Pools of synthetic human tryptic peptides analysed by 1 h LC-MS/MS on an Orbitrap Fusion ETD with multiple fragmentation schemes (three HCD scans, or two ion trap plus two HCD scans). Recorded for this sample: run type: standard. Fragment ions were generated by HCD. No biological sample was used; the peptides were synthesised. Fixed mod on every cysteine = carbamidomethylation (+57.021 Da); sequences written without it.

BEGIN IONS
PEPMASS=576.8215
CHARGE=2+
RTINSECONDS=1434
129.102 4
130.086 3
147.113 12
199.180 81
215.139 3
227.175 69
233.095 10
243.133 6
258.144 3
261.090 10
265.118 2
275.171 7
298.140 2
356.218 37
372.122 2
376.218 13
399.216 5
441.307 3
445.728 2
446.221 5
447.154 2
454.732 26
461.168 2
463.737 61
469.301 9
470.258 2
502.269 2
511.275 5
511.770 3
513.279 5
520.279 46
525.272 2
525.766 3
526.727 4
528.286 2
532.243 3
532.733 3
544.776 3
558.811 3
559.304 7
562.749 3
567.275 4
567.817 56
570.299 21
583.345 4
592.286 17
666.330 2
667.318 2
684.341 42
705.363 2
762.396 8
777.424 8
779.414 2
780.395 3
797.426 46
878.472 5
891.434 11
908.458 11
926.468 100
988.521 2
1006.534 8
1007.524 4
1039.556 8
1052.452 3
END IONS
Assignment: LLELNGHTQK
Probability correct: 0.99
Runners-up: none close
Modifications: none; Mass error: -1.2 ppm; Explained intensity: 86%; Cleavages seen: 9 of 9; Order not fixed by the main ion series: none
Peak identities:
* 129.102 = y1-H2O
* 130.086 = y1-NH3
* 147.113 = y1
* 199.180 = a2
* 215.139 = internal LE-CO
* 227.175 = b2
* 243.133 = internal LE
* 258.144 = y2-NH3
* 275.171 = y2
* 356.218 = b3
* 376.218 = y3
* 399.216 = y7²⁺
* 441.307 = a4
* 454.732 = y8-H2O²⁺
* 463.737 = y8²⁺
* 469.301 = b4
* 470.258 = internal LELN
* 511.275 = y9-H2O²⁺
* 511.770 = y9-NH3²⁺
* 513.279 = y4
* 520.279 = y9²⁺
* 567.817 = precursor-H2O²⁺
* 570.299 = y5
* 583.345 = b5
* 666.330 = y6-H2O
* 667.318 = y6-NH3
* 684.341 = y6
* 777.424 = b7
* 779.414 = y7-H2O
* 780.395 = y7-NH3
* 797.426 = y7
* 878.472 = b8
* 908.458 = y8-H2O
* 926.468 = y8
* 988.521 = b9-H2O
* 1006.534 = b9
* 1039.556 = y9